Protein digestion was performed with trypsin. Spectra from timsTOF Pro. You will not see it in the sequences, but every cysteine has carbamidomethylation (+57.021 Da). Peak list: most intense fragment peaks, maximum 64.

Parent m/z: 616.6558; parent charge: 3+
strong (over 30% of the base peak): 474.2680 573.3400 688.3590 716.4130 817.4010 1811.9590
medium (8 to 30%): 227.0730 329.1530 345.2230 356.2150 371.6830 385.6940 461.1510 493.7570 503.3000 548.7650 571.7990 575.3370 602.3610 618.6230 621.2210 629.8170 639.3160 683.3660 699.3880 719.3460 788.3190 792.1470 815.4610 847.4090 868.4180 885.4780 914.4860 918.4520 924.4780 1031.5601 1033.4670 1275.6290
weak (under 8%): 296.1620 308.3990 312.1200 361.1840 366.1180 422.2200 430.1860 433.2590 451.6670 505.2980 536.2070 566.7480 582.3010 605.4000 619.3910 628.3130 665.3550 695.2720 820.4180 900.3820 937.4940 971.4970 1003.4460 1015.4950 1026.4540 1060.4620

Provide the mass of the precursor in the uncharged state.
1846.946 Da, from (m/z − 1.00728) × 3.

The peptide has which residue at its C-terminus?
Arginine (R).

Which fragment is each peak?
345.22	y3
461.15	internal DTED
474.27	y4
503.30	b4
571.80	b10-H2O++
573.34	y5
602.36	b5
688.36	y6
699.39	b6-NH3
716.41	b6
817.40	y7
918.45	y8
924.48	parent++
1031.56	b9
1033.47	y9
1275.63	b11

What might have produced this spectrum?
1. KLNFVNVDTEDVEVAR - confident

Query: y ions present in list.
y3, y4, y5, y6, y7, y8 and y9.

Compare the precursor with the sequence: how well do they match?
m/z calculated: 616.6548. Resulting error: +1.7 ppm.

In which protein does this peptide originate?
Magnesium transporter MgtE (SAMN05444388_10835, A0A1M6PBQ9), residues 207 to 222; it is shared, with other genes numbering 1.